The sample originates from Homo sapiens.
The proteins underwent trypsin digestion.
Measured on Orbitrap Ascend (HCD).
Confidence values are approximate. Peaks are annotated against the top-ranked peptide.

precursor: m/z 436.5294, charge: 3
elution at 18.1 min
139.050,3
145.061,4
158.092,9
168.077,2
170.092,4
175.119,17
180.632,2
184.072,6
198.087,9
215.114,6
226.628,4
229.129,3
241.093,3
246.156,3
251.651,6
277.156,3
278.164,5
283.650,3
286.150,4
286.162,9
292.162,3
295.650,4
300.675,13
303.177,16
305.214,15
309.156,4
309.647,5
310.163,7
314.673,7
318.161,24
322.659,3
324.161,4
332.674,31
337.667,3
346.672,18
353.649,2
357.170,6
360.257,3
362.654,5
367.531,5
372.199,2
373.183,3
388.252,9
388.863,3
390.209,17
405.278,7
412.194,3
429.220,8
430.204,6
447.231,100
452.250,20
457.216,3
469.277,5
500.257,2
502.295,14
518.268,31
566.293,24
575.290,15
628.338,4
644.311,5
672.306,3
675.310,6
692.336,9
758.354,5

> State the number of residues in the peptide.
Peptide length = 10 residues.

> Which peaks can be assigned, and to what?
175.12  y1
246.16  y2
303.18  y3
390.21  y4
447.23  y5
518.27  y6
575.29  y7
452.25  b1
566.29  b2
158.09  y1-NH3
229.13  y2-NH3
286.15  y3-NH3
372.20  y4-H2O
373.18  y4-NH3
429.22  y5-H2O
430.20  y5-NH3
215.11  y5-H2O(2+)
500.26  y6-H2O
644.31  y8-H3PO4
322.66  y8-H3PO4(2+)
758.35  y9-H3PO4
502.30  b2-CH4SO
692.34  b4-H3PO4
145.06  internal GS
305.21  whole tag

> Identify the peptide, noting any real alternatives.
[TMTpro]-M[Oxidation]NS[Phospho]GAGSGAR (prob. 0.99)

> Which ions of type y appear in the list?
y1, y2, y3, y4, y5, y6 and y7.